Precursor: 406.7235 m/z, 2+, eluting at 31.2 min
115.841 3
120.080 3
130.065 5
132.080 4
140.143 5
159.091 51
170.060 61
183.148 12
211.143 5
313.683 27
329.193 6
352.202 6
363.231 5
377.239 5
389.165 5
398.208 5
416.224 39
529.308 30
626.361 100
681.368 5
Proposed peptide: WPISGPR
ID confidence: 0.99
Alternative assignments: none close
PTMs: none; Chemical formula: C38H57N11O9; Theoretical neutral mass: 811.4341 Da; Error: -2.0 ppm; Share of listed intensity explained: 72%; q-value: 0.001; Observed mass: 811.432 Da; Order not fixed by the main ion series: G5-R7
Ion assignments: 626.361 y(6), 159.091 imm. W, 416.224 y(4), 529.308 y(5), 313.683 y(6)(2+), 183.148 int. PI-CO, 329.193 y(3), 211.143 int. PI, 398.208 precursor-NH3(2+)

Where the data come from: For digestion, trypsin was used. Fragment spectra were generated by HCD and measured on Orbitrap Fusion Lumos.